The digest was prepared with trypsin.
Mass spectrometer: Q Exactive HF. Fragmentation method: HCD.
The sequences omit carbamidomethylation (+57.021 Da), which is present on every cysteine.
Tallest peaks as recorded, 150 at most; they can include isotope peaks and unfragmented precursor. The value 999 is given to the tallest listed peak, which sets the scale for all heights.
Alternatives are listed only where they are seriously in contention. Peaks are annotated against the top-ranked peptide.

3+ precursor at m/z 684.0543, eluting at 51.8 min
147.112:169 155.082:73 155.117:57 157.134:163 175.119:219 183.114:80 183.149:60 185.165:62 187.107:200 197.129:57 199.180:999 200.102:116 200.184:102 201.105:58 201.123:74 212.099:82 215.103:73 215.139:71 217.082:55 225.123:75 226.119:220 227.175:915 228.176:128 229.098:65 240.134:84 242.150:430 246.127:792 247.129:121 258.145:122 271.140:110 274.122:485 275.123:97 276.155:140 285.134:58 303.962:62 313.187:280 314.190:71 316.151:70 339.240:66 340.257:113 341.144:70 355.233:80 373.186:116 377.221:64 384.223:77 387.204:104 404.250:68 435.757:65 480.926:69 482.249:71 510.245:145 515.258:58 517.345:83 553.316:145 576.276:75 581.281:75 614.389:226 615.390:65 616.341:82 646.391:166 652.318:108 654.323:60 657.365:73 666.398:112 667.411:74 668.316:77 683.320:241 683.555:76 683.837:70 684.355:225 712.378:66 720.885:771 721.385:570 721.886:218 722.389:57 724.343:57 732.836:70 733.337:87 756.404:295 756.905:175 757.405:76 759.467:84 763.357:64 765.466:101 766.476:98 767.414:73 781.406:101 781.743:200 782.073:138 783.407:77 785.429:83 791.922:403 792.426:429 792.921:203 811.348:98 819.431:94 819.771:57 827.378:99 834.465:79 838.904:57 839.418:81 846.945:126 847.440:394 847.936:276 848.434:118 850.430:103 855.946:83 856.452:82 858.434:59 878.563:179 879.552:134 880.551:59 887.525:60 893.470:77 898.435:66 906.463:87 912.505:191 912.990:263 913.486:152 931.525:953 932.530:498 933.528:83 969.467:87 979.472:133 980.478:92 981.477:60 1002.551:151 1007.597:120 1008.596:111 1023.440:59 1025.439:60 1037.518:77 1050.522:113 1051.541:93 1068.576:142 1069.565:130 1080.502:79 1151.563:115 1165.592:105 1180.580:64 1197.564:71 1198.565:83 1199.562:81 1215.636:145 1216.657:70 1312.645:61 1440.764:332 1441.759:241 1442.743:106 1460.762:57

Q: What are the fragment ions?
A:
y1 +K: 147.112
y2 +E: 276.155
y3 +K: 404.250
y5 +PL: 614.389
y7 +GY: 834.465
y8 +P: 931.525
y9 +H: 1068.576
y10 +F: 1215.636
y12 +PQ: 1440.764
y12²⁺: 720.885
y13²⁺ +A: 756.404
y14²⁺ +A: 791.922
y15²⁺ +Q: 855.946
y16²⁺ +L: 912.505
b2 +LL: 227.175
b3 +L: 340.257
b14²⁺: 767.414
y2-H2O: 258.145
y9-NH3: 1051.541
y12-NH3²⁺: 712.378
y14-NH3²⁺: 783.407
y15-H2O²⁺: 846.945
y15-NH3²⁺: 847.440
a2: 199.180
int(PG): 155.082
int(QA): 200.102
int(PQ): 226.119
int(AAP): 240.134
int(LQ): 242.150
int(QAA): 271.140
int(FH): 285.134
int(LQA): 313.187
int(PLK): 339.240
int(LLQ): 355.233
int(PQF): 373.186
int(LQAA): 384.223
int(PQFH): 510.245
a2 M+1: 200.184
b2 M+1: 228.176
int(LQA) M+1: 314.190
y5 M+1: 615.390
y12²⁺ M+1: 721.385
y12²⁺ M+2: 721.886
y12²⁺ M+3: 722.389
y13²⁺ M+1: 756.905
y13²⁺ M+2: 757.405
y14²⁺ M+1: 792.426
y14²⁺ M+2: 792.921
y15-NH3²⁺ M+1: 847.936
y15-NH3²⁺ M+2: 848.434
y15²⁺ M+1: 856.452
y8 M+1: 932.530
y8 M+2: 933.528
y12 M+1: 1441.759

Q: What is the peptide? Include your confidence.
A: LLLQAAPQFHPGYPLKEK
Est. probability: 99%
Runners-up: none found

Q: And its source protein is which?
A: Titin (Ttn, A2ASS6), residues 32409 to 32426.

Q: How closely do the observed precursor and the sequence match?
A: The calculated value is m/z 684.0543, and the resulting error is 0.0 ppm.

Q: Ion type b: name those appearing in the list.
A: b2, b3 and b14.

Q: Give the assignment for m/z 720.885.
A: The peak at m/z 720.885 is assigned to y12²⁺, which represents the last 12 residues (PQFHPGYPLKEK), charge 2+.